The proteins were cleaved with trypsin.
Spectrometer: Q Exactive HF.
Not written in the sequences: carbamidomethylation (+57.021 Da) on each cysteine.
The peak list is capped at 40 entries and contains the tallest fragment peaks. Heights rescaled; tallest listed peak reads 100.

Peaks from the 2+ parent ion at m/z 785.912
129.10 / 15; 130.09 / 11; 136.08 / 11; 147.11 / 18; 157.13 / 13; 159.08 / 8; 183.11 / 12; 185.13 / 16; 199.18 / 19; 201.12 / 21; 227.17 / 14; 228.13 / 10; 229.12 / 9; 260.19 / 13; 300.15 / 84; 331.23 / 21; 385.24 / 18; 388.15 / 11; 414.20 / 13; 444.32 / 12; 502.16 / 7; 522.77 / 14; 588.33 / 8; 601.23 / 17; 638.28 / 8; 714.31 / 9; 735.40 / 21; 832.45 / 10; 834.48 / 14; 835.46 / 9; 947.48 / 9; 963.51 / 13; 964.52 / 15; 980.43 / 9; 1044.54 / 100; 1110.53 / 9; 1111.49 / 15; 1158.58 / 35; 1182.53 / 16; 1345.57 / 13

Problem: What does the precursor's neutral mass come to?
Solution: 1569.809 Da = 2 × (m/z − 1.00728).

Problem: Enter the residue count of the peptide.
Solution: A total of 14 residues.

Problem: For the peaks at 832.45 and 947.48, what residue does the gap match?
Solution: Here the gap is 115.03, a match for aspartate (D) with its residue mass of 115.03.

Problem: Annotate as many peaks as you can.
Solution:
147.11  y1
260.19  y2
331.23  y3
444.32  y4
832.45  y7
947.48  y8
1044.54  y9
522.77  y9 2+
1158.58  y10
185.13  b2
300.15  b3
129.10  y1-H2O
130.09  y1-NH3
157.13  a2
201.12  internal-DI-CO
228.13  internal-IN
229.12  internal-DI
502.16  internal-PDCE
601.23  internal-PDCEV
714.31  internal-PDCEVI

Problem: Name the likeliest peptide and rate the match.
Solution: IADINPDCEVIALK (confident, 99%)
Likely co-fragmented peptide: TGNDAM[Oxidation]EVFEQALK, 2+, precursor 784.87. Ions: b2 159.08, b4 388.15, y5 588.33, y6 735.40, y8 963.51